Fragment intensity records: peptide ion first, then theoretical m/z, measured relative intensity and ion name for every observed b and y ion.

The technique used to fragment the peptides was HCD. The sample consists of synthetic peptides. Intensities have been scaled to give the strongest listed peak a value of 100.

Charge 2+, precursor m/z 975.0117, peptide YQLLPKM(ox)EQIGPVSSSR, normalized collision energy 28
1. 175.119:3 [y1]
2. 262.151:3 [y2]
3. 292.129:62 [b2]
4. 349.183:3 [y3]
5. 405.213:100 [b3]
6. 436.215:11 [y4]
7. 518.297:22 [b4]
8. 632.336:4 [y6]
9. 689.358:30 [y7]
10. 716.367:75 [y13(2+)]
11. 772.909:18 [y14(2+)]
12. 802.442:8 [y8]
13. 829.451:15 [y15(2+)]
14. 930.500:10 [y9]
15. 1059.543:11 [y10]
16. 1206.578:4 [y11]
17. 1260.666:3 [b10]
18. 1431.726:60 [y13]

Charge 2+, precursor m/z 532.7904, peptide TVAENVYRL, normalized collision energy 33
1. 132.102:1 [y1]
2. 201.123:23 [b2]
3. 272.160:4 [b3]
4. 288.203:3 [y2]
5. 401.203:1 [b4]
6. 451.266:9 [y3]
7. 550.335:5 [y4]
8. 664.378:22 [y5]
9. 793.420:18 [y6]
10. 864.457:100 [y7]
11. 963.526:2 [y8]

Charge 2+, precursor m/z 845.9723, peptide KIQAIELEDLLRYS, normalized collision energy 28
1. 106.050:3 [y1]
2. 242.186:37 [b2]
3. 269.113:7 [y2]
4. 370.245:32 [b3]
5. 425.214:32 [y3]
6. 441.282:33 [b4]
7. 538.298:24 [y4]
8. 554.366:51 [b5]
9. 651.382:55 [y5]
10. 683.409:27 [b6]
11. 711.919:63 [b12(2+)]
12. 725.383:12 [y12(2+)]
13. 766.409:33 [y6]
14. 781.925:3 [y13(2+)]
15. 793.451:40 [b13(2+)]
16. 796.493:13 [b7]
17. 895.452:43 [y7]
18. 925.535:9 [b8]
19. 1008.536:55 [y8]
20. 1040.562:21 [b9]
21. 1137.579:100 [y9]
22. 1153.646:6 [b10]
23. 1250.663:45 [y10]
24. 1266.730:7 [b11]
25. 1321.700:49 [y11]
26. 1449.758:28 [y12]
27. 1562.842:4 [y13]

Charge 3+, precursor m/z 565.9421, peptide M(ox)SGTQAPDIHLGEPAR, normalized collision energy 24
1. 175.119:2 [y1]
2. 235.075:34 [b2]
3. 292.096:7 [b3]
4. 343.209:9 [y3]
5. 390.212:15 [y7(2+)]
6. 393.144:14 [b4]
7. 446.754:72 [y8(2+)]
8. 472.251:1 [y4]
9. 504.267:4 [y9(2+)]
10. 521.202:8 [b5]
11. 527.735:11 [b10(2+)]
12. 529.273:40 [y5]
13. 552.793:100 [y10(2+)]
14. 584.277:6 [b11(2+)]
15. 588.312:82 [y11(2+)]
16. 592.240:14 [b6]
17. 642.357:29 [y6]
18. 652.341:31 [y12(2+)]
19. 677.309:2 [b13(2+)]
20. 702.865:25 [y13(2+)]
21. 731.376:72 [y14(2+)]
22. 774.892:29 [y15(2+)]
23. 779.416:7 [y7]
24. 804.319:12 [b8]
25. 892.500:1 [y8]
26. 917.403:3 [b9]
27. 1104.580:12 [y10]
28. 1175.617:3 [y11]

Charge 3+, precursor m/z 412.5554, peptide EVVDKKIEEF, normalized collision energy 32
1. 166.086:100 [y1]
2. 229.118:5 [b2]
3. 397.226:5 [y6(2+)]
4. 454.740:6 [y7(2+)]
5. 504.274:11 [y8(2+)]
6. 535.790:2 [b9(2+)]
7. 665.350:5 [y5]
8. 793.445:8 [y6]
9. 908.472:5 [y7]

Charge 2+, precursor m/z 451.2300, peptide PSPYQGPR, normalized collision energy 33
1. 175.119:6 [y1]
2. 185.092:28 [b2]
3. 272.172:5 [y2]
4. 310.661:2 [y5(2+)]
5. 329.193:13 [y3]
6. 359.188:55 [y6(2+)]
7. 402.704:9 [y7(2+)]
8. 457.252:24 [y4]
9. 620.315:26 [y5]
10. 630.288:1 [b6]
11. 717.368:100 [y6]
12. 804.400:36 [y7]

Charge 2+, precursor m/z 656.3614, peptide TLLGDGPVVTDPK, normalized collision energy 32
1. 147.113:3 [y1]
2. 215.139:100 [b2]
3. 244.166:64 [y2]
4. 328.223:7 [b3]
5. 359.193:5 [y3]
6. 378.219:2 [y7(2+)]
7. 385.245:2 [b4]
8. 406.729:1 [y8(2+)]
9. 460.240:14 [y4]
10. 464.243:1 [y9(2+)]
11. 500.271:2 [b5]
12. 549.295:3 [y11(2+)]
13. 557.293:1 [b6]
14. 559.309:14 [y5]
15. 658.377:1 [y6]
16. 753.414:1 [b8]
17. 755.430:15 [y7]
18. 812.451:36 [y8]
19. 852.483:1 [b9]
20. 927.478:16 [y9]
21. 984.500:61 [y10]
22. 1068.557:1 [b11]
23. 1097.584:43 [y11]
24. 1210.668:1 [y12]

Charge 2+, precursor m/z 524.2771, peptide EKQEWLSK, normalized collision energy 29
1. 147.113:59 [y1]
2. 234.145:82 [y2]
3. 258.145:10 [b2]
4. 347.229:39 [y3]
5. 351.166:9 [b5(2+)]
6. 386.203:12 [b3]
7. 459.756:35 [y7(2+)]
8. 533.308:46 [y4]
9. 662.351:53 [y5]
10. 790.409:100 [y6]
11. 814.409:4 [b6]
12. 918.504:11 [y7]

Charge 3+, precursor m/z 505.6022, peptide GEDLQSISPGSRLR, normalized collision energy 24
1. 175.119:1 [y1]
2. 187.071:20 [b2]
3. 302.098:33 [b3]
4. 343.209:5 [y6(2+)]
5. 386.725:17 [y7(2+)]
6. 415.182:9 [b4]
7. 443.267:15 [y8(2+)]
8. 486.783:88 [y9(2+)]
9. 543.241:3 [b5]
10. 550.812:100 [y10(2+)]
11. 607.354:32 [y11(2+)]
12. 630.273:1 [b6]
13. 664.868:97 [y12(2+)]
14. 685.410:1 [y6]
15. 743.357:1 [b7]
16. 772.442:1 [y7]

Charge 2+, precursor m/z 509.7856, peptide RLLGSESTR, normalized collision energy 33
1. 175.119:100 [y1]
2. 270.192:6 [b2]
3. 276.167:8 [y2]
4. 363.199:50 [y3]
5. 383.277:5 [b3]
6. 440.298:7 [b4]
7. 527.330:10 [b5]
8. 636.295:29 [y6]
9. 656.373:55 [b6]
10. 743.405:33 [b7]
11. 749.379:40 [y7]
12. 844.452:36 [b8]
13. 862.463:72 [y8]

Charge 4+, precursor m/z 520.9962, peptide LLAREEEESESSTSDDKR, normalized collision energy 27
1. 152.111:1 [y2(2+)]
2. 175.119:1 [y1]
3. 209.624:1 [y3(2+)]
4. 227.175:10 [b2]
5. 303.214:7 [y2]
6. 310.654:1 [y5(2+)]
7. 356.703:1 [b6(2+)]
8. 361.177:3 [y6(2+)]
9. 371.167:1 [y10(3+)]
10. 404.693:3 [y7(2+)]
11. 418.241:1 [y3]
12. 421.224:2 [b7(2+)]
13. 448.209:10 [y8(2+)]
14. 485.746:2 [b8(2+)]
15. 512.731:6 [y9(2+)]
16. 529.262:1 [b9(2+)]
17. 533.268:2 [y4]
18. 556.247:13 [y10(2+)]
19. 583.356:1 [b5]
20. 593.783:1 [b10(2+)]
21. 595.257:3 [y15(3+)]
22. 618.936:100 [y16(3+)]
23. 620.300:6 [y5]
24. 620.768:7 [y11(2+)]
25. 637.299:1 [b11(2+)]
26. 656.631:41 [y17(3+)]
27. 685.289:3 [y12(2+)]
28. 712.399:2 [b6]
29. 721.348:4 [y6]
30. 749.811:1 [y13(2+)]
31. 808.380:3 [y7]
32. 814.332:1 [y14(2+)]
33. 841.441:3 [b7]
34. 895.412:4 [y8]
35. 970.484:2 [b8]
36. 1024.454:1 [y9]
37. 1057.516:1 [b9]

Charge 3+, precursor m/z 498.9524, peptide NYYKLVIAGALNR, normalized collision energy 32
1. 175.119:12 [y1]
2. 201.627:2 [y3(2+)]
3. 237.145:2 [y4(2+)]
4. 265.656:1 [y5(2+)]
5. 278.114:11 [b2]
6. 285.140:1 [b4(2+)]
7. 289.162:9 [y2]
8. 301.174:2 [y6(2+)]
9. 402.246:25 [y3]
10. 441.177:13 [b3]
11. 473.283:18 [y4]
12. 527.840:2 [y10(2+)]
13. 530.305:100 [y5]
14. 569.272:5 [b4]
15. 601.342:97 [y6]
16. 609.372:3 [y11(2+)]
17. 682.356:20 [b5]
18. 714.426:25 [y7]
19. 781.424:28 [b6]
20. 813.494:10 [y8]
21. 894.508:5 [b7]
22. 926.578:10 [y9]
23. 965.545:1 [b8]

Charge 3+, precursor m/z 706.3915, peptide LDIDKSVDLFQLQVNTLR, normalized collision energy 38
1. 175.119:52 [y1]
2. 229.118:37 [b2]
3. 288.203:18 [y2]
4. 342.202:3 [b3]
5. 389.251:13 [y3]
6. 457.229:10 [b4]
7. 503.294:54 [y4]
8. 585.324:19 [b5]
9. 602.362:79 [y5]
10. 672.356:5 [b6]
11. 730.421:100 [y6]
12. 771.425:14 [b7]
13. 843.505:83 [y7]
14. 886.452:34 [b8]
15. 971.563:37 [y8]
16. 999.536:23 [b9]
17. 1146.604:4 [b10]

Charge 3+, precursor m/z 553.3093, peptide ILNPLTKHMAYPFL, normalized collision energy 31
1. 132.102:100 [y1]
2. 227.175:54 [b2]
3. 279.170:12 [y2]
4. 341.218:33 [b3]
5. 376.223:20 [y3]
6. 524.802:7 [b9(2+)]
7. 560.321:33 [b10(2+)]
8. 641.852:74 [b11(2+)]
9. 659.355:7 [y11(2+)]
10. 690.379:14 [b12(2+)]
11. 763.913:11 [b13(2+)]